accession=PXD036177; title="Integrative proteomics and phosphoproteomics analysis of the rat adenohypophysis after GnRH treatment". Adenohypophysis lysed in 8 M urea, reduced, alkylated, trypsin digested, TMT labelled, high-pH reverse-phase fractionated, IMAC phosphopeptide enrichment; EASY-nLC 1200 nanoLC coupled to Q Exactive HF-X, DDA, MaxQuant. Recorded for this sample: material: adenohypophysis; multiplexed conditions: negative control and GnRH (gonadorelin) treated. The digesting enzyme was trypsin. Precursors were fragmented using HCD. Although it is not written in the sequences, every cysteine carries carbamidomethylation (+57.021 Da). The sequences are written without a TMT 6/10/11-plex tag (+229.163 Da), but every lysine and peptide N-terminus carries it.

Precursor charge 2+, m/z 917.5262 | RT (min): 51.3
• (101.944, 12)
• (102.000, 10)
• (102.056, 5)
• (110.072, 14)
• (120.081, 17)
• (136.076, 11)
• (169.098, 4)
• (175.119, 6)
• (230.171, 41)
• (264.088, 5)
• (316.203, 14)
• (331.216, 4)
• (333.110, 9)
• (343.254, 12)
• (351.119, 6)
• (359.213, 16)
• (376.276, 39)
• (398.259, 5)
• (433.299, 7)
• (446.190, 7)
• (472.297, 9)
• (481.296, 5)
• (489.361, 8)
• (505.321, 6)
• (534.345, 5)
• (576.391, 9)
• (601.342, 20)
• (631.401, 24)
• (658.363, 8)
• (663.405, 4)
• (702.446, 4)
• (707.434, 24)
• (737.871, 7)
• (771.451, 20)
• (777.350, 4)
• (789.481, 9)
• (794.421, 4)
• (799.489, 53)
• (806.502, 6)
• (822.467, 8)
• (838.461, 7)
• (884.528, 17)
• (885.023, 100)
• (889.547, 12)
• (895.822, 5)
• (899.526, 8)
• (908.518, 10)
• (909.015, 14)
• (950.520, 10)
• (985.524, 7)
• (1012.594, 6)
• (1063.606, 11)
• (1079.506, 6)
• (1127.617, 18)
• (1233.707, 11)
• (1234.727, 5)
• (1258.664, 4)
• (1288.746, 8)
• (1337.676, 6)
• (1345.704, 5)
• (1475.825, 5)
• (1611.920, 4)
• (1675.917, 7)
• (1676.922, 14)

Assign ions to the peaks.
| m/z | ion |
|---|---|
| 230.171 | tag ion |
| 376.276 | y1+ |
| 707.434 | y4+ |
| 601.342 | b3+ |
| 771.451 | b5+ |
| 1127.617 | b8+ |
| 884.528 | b6+ |
| 359.213 | b1+ |
| 909.015 | prec-NH3++ |
| 1233.707 | y9+ |
| 1063.606 | y7+ |
| 950.520 | y6+ |
| 908.518 | prec-H2O++ |
| 472.297 | b2+ |
| 576.391 | y3+ |
| 822.467 | y5+ |
| 658.363 | b4+ |
| 489.361 | y2+ |
| 1012.594 | b7+ |
| 102.056 | imm(E) |
| 1475.825 | y11+ |
| 1345.704 | b10+ |
| 331.216 | a1+ |
| 1258.664 | b9+ |

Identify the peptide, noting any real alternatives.
ELEGLLQDMSIK, probability 99%

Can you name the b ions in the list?
b1, b2, b3, b4, b5, b6, b7, b8, b9 and b10.

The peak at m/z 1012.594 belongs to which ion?
The ion observed at m/z 1012.594 is b7+. It represents the first 7 residues (ELEGLLQ), charge 1+.

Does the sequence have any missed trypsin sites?
It has none.

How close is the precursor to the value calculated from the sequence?
The error is +3.0 ppm, given a calculated m/z of 917.5234.